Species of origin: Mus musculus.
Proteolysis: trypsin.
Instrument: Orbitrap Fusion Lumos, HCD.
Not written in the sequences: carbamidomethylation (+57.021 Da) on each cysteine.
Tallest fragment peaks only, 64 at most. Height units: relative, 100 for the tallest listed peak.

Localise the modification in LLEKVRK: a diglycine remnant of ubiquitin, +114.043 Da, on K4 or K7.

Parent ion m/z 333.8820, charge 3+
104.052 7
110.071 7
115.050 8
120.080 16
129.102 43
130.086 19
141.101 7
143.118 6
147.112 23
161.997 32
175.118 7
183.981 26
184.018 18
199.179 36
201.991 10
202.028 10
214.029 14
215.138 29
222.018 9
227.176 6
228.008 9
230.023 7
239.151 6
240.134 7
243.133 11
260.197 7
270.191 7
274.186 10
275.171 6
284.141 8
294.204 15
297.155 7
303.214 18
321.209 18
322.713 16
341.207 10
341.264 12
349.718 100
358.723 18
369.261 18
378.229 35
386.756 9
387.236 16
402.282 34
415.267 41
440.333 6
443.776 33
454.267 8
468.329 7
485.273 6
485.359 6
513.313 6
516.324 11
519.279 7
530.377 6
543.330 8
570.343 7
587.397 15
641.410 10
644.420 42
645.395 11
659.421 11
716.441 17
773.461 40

There is a fit between y1 at 147.112, y2 at 303.214 and y3 at 402.282 and K4, and none between y1 at 147.112, y2 at 303.214 and y3 at 402.282 and K7. The site is K4, and the peptide is written LLEK(gg)VRK.

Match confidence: 99%
Peaks accounted for: 129.102 y1-H2O; 130.086 y1-NH3; 147.112 y1; 199.179 a2; 227.176 b2; 303.214 y2; 322.713 y4++; 378.229 y5-H2O++; 387.236 y5++; 402.282 y3; 443.776 y6++; 485.273 internal-LEK(gg); 644.420 y4; 773.461 y5